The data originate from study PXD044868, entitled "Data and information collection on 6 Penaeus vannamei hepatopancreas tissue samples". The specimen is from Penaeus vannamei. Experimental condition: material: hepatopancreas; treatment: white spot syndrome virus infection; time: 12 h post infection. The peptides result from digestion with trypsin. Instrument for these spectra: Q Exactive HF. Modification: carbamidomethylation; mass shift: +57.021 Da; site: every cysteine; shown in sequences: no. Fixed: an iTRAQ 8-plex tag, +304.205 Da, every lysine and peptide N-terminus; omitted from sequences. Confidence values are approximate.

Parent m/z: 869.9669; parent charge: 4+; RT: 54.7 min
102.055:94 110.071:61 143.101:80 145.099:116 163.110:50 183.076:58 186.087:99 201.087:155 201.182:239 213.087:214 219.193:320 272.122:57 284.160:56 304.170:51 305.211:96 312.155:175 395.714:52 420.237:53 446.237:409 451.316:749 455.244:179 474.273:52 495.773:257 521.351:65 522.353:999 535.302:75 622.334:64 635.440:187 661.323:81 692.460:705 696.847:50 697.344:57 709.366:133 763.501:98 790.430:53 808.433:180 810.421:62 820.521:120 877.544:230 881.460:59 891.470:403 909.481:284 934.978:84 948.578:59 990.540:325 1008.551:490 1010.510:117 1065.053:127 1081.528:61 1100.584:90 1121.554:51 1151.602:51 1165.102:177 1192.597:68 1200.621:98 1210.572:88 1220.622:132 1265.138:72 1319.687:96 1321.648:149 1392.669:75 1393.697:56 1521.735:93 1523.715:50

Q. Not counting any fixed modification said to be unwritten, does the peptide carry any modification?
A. No.

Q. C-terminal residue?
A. Lysine, symbol K.

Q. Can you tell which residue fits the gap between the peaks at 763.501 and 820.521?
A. Gap: 57.020 | Match: glycine (G) | Residue mass: 57.021

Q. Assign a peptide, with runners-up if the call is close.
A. TESSVTVPDVPSIHDLFAEAEAGGAGLAK (prob. 0.99)

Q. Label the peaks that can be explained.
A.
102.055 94 imm E
110.071 61 imm H
143.101 80 ?
145.099 116 ?
163.110 50 ?
183.076 58 internal AE-H2O
186.087 99 internal AGG
201.087 155 internal AE
201.182 239 ?
213.087 214 internal PD
219.193 320 ?
272.122 57 internal AEA
284.160 56 internal VPS
304.170 51 ?
305.211 96 whole tag
312.155 175 internal VPD
395.714 52 ?
420.237 53 ?
446.237 409 ?
451.316 749 y1
455.244 179 ?
474.273 52 ?
495.773 257 ?
521.351 65 ?
522.353 999 y2
535.302 75 b2
622.334 64 b3
635.440 187 y3
661.323 81 ?
692.460 705 y4
696.847 50 ?
697.344 57 ?
709.366 133 b4
763.501 98 y5
790.430 53 b5-H2O
808.433 180 b5
810.421 62 ?
820.521 120 y6
877.544 230 y7
881.460 59 ?
891.470 403 b6-H2O
909.481 284 b6
934.978 84 b15^2
948.578 59 y8
990.540 325 b7-H2O
1008.551 490 b7
1010.510 117 ?
1065.053 127 b17^2
1081.528 61 ?
1100.584 90 b18^2
1121.554 51 ?
1151.602 51 ?
1165.102 177 b19^2
1192.597 68 ?
1200.621 98 b20^2
1210.572 88 ?
1220.622 132 b9
1265.138 72 b21^2
1319.687 96 b10
1321.648 149 ?
1392.669 75 ?
1393.697 56 ?
1521.735 93 ?
1523.715 50 ?

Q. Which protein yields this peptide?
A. Hemocyanin (A0A1Y0DT76), residues 537 to 565 (shared; other genes: 4).

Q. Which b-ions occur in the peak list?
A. b2, b3, b4, b5, b6, b7, b9, b10, b15, b17, b18, b19, b20 and b21.

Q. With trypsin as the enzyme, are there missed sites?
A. None present.